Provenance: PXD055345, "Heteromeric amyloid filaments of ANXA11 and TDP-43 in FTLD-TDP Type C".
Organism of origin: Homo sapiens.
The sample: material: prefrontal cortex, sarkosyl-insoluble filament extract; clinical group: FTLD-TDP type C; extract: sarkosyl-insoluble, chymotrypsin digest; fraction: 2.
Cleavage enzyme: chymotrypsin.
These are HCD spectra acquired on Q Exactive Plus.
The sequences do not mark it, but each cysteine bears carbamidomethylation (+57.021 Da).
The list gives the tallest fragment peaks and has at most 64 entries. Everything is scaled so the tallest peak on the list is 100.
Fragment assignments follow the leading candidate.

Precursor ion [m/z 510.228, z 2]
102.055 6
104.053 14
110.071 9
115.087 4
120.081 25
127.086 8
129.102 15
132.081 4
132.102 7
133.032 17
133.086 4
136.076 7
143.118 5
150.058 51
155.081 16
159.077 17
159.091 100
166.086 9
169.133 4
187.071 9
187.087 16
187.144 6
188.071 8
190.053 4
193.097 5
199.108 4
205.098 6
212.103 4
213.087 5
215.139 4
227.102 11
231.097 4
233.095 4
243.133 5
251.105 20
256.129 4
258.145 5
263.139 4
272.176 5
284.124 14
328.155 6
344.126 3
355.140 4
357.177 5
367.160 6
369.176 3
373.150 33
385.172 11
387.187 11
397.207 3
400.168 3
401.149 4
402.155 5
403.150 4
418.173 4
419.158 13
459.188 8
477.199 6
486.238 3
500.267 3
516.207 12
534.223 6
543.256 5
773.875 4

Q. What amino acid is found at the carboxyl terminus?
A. Methionine (M).

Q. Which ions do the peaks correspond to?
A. y(1) (150.06), y(2) (251.11), y(4) (477.20), y(5) (534.22), b(2) (187.07), b(3) (373.15), b(4) (486.24), b(5) (543.26), y(2)-H2O (233.10), y(4)-H2O (459.19), y(5)-H2O (516.21), b(3)-H2O (355.14), a(2) (159.08), int GP-CO (127.09), int GP (155.08), int PE-CO (199.11), int ET-H2O (213.09), int PE (227.10), int ET (231.10), int GPE (284.12), int GPET (385.17), int IGPE (397.21), E immonium (102.06), M immonium (104.05), W immonium (159.09)

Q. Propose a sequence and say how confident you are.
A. DAWIGPETM
Est. probability: 99%

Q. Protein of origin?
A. Voltage-gated monoatomic cation channel TMEM109 (TMEM109, Q9BVC6), residues 66 to 74.

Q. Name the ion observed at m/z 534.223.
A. That's y(5) at m/z 534.223, in other words the last 5 residues (GPETM), charge 1+.